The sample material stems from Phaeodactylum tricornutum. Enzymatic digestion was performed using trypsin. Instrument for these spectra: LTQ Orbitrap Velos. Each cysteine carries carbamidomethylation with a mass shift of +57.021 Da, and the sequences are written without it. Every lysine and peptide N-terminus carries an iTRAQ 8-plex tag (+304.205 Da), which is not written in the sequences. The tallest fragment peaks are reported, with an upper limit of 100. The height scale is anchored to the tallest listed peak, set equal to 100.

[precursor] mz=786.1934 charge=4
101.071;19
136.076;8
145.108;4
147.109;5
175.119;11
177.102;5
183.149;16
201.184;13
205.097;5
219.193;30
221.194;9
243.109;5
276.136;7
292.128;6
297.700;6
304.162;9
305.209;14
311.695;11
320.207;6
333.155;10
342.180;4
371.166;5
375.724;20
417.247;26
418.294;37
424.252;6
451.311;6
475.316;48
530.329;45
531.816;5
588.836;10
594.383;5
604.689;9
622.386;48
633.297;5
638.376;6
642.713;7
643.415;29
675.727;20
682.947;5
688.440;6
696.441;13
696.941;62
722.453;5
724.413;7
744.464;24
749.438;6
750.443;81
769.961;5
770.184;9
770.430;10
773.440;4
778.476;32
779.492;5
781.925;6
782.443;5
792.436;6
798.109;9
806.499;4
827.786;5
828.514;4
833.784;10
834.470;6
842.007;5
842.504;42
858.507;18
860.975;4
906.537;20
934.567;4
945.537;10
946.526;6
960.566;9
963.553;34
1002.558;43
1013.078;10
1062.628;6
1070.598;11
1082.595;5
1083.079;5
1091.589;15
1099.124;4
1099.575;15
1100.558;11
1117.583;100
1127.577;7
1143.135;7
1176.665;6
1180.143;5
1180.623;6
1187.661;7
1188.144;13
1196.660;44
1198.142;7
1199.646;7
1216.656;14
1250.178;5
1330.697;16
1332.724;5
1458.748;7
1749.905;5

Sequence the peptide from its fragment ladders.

Neutral precursor mass: 3140.744 Da, from m/z 786.1934 at charge 4+.

y series read C-terminus first; origin at water plus a proton (19.018):
y1 175.119: +156.101 = R
y2 304.162: +129.043 = E
y3 417.247: +113.085 = L/I
y4 530.329: +113.082 = L/I
y5 643.415: +113.086 = L/I
y6 744.464: +101.049 = T
y7 858.507: +114.043 = N
y8 945.537: +87.030 = S
y9 1002.558: +57.021 = G
y10 1117.583: +115.025 = D
y11 1216.656: +99.073 = V
y12 1330.697: +114.041 = N
y13 1458.748: +128.051 = Q
Last y ion to whole peptide (MH+): 1683.00 = an unassigned stretch

b ions read from the N-terminal end; the starting point is a proton (1.007):
b1 418.294: +417.287 = L/I with the terminal +304.21
b2 475.316: +57.022 = G
b3 622.386: +147.070 = F
b4 750.443: +128.057 = Q
b6 960.566: +210.123 = a gap consistent with L/I + P

b 960.566 plus y 1458.748 differs from the neutral mass plus two protons by 723.45 = an unassigned stretch

From these steps alone: LGFQ(210.123 Da)(723.45 Da)QNVDGSNTLLLER. L is written for L/I.

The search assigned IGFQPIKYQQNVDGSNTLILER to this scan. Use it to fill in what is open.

210.123: PI, 210.137 by calculation
723.45: K[iTRAQ8plex]YQ, 723.422 by calculation
Total: 3140.744 Da calculated, 3140.744 Da from the precursor.

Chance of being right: 0.99
Peak annotations:
101.071 → Imm-Q
136.076 → Imm-Y
175.119 → y1
177.102 → internal GF-CO
205.097 → internal GF
243.109 → internal QN
276.136 → internal FQ
292.128 → internal YQ
304.162 → y2
333.155 → internal GFQ
342.180 → internal QNV
371.166 → internal QQN
417.247 → y3
418.294 → b1
475.316 → b2
530.329 → y4
594.383 → a3
622.386 → b3
643.415 → y5
688.440 → b7-NH3²⁺
696.941 → b7²⁺
722.453 → a4
744.464 → y6
750.443 → b4
769.961 → b8-NH3²⁺
778.476 → b8²⁺
781.925 → p-NH3⁴⁺
798.109 → y18³⁺
842.504 → b9²⁺
858.507 → y7
906.537 → b10²⁺
934.567 → internal PIKYQ
945.537 → y8
960.566 → b6
963.553 → b11²⁺
1002.558 → y9
1013.078 → b12²⁺
1062.628 → internal PIKYQQ
1070.598 → b13²⁺
1082.595 → y16-H2O²⁺
1083.079 → y16-NH3²⁺
1091.589 → y16²⁺
1099.124 → b14²⁺
1099.575 → y10-H2O
1100.558 → y10-NH3
1117.583 → y10
1187.661 → y18-H2O²⁺
1188.144 → y18-NH3²⁺
1196.660 → y18²⁺
1199.646 → b16²⁺
1216.656 → y11
1250.178 → b17²⁺
1330.697 → y12
1458.748 → y13